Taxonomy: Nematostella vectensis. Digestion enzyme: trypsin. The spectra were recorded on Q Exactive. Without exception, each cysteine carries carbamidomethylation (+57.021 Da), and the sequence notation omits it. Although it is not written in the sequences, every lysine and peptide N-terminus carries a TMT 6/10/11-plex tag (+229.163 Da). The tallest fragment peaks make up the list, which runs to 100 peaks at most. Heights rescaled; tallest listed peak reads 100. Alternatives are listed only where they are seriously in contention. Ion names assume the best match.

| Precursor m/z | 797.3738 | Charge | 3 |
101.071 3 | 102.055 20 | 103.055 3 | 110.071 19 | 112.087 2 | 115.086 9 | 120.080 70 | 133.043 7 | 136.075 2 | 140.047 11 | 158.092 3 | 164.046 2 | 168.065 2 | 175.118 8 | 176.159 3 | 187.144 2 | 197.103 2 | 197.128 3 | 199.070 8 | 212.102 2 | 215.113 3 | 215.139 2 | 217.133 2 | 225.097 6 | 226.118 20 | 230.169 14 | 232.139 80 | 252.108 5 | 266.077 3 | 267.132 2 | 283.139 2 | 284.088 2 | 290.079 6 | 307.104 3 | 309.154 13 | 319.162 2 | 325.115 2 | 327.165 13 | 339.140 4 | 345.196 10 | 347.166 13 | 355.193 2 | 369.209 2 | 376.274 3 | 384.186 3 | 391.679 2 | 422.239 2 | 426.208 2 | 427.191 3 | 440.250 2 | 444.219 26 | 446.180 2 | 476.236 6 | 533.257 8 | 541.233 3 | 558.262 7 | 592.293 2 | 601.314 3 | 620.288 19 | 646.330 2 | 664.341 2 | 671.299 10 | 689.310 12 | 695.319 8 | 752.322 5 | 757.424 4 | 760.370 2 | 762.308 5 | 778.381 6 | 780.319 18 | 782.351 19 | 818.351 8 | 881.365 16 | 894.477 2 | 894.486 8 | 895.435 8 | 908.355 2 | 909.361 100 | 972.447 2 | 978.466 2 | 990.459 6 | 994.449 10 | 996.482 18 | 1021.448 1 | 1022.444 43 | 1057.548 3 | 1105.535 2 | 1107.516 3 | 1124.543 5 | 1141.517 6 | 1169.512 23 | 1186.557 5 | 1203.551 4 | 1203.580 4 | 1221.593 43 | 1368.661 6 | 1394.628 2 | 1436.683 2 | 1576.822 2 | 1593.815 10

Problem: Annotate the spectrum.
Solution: immonium Q = 101.071, immonium E = 102.055, immonium H = 110.071, immonium R-NH3 = 112.087, immonium F = 120.080, immonium C(cam) = 133.043, y1-NH3 = 158.092, y1 = 175.118, internal-TI-CO = 187.144, internal-SH-CO = 197.103, internal-TI-H2O = 197.128, internal-NP = 212.102, y2-NH3 = 215.113, internal-TI = 215.139, internal-SH = 225.097, internal-PQ = 226.118, tag ion = 230.169, y2 = 232.139, internal-HN = 252.108, internal-CE = 290.079, internal-PQT-H2O = 309.154, internal-PQT = 327.165, internal-SHN = 339.140, b1 = 345.196, y3 = 347.166, y7^2 = 391.679, y4-H2O = 426.208, y4-NH3 = 427.191, internal-PQTI = 440.250, y4 = 444.219, b2 = 476.236, b3 = 533.257, y5-NH3 = 541.233, y5 = 558.262, a4 = 592.293, b4 = 620.288, internal-PQTISH = 664.341, y6 = 695.319, a5 = 752.322, b5-H2O = 762.308, b5 = 780.319, y7 = 782.351, a6 = 881.365, y8 = 895.435, b6 = 909.361, y9-H2O = 978.466, a7 = 994.449, y9 = 996.482, b7 = 1022.444, y10-NH3 = 1107.516, y10 = 1124.543, a8 = 1141.517, b8 = 1169.512, y11-H2O = 1203.580, y11 = 1221.593, y12 = 1368.661, b10 = 1394.628

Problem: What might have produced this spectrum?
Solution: DMGSCEIFPQTISHNPN[Deamidated]GR
Match probability: 99%

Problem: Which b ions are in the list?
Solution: b1, b2, b3, b4, b5, b6, b7, b8 and b10.

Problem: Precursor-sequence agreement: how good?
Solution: The theoretical m/z is 797.3737, which gives an error of +0.1 ppm.

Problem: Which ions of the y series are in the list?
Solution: y1, y2, y3, y4, y5, y6, y7, y8, y9, y10, y11 and y12.

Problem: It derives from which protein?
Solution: Coatomer subunit beta' (NEMVEDRAFT_v1g239070, A7RL77), residues 347 to 365.